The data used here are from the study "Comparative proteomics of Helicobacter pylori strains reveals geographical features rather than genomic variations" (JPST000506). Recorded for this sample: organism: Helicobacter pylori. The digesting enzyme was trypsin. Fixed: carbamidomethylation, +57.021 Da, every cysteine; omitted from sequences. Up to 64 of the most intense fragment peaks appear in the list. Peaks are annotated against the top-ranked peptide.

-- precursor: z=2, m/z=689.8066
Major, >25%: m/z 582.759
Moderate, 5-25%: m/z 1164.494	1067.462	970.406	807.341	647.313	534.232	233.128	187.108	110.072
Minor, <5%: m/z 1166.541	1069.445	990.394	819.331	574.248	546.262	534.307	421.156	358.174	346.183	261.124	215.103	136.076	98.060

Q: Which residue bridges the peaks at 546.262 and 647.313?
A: Observed difference: 101.051. Matching residue: threonine (T). Residue mass: 101.048.

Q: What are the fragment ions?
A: 136.076 -> immonium Y; 187.108 -> a2; 215.103 -> b2; 233.128 -> int PY-CO; 261.124 -> int PY; 346.183 -> y3; 358.174 -> int PPY; 421.156 -> int PYC; 534.232 -> y9++; 546.262 -> y5; 574.248 -> y10-NH3++; 582.759 -> y10++; 647.313 -> y6; 807.341 -> y7; 970.406 -> y8; 1067.462 -> y9

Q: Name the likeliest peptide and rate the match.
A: DVPPYCTAEGNR
Certainty: 99%
Close rivals: none in contention

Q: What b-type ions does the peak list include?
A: b2.

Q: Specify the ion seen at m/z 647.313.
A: m/z 647.313 represents y6, namely the last 6 residues (TAEGNR), charge 1+.

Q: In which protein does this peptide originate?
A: Acyl-[acyl-carrier-protein]--UDP-N-acetylglucosamine O-acyltransferase (lpxA, A0A1A9H3Y3, Helicobacter pylori), residues 176 to 187.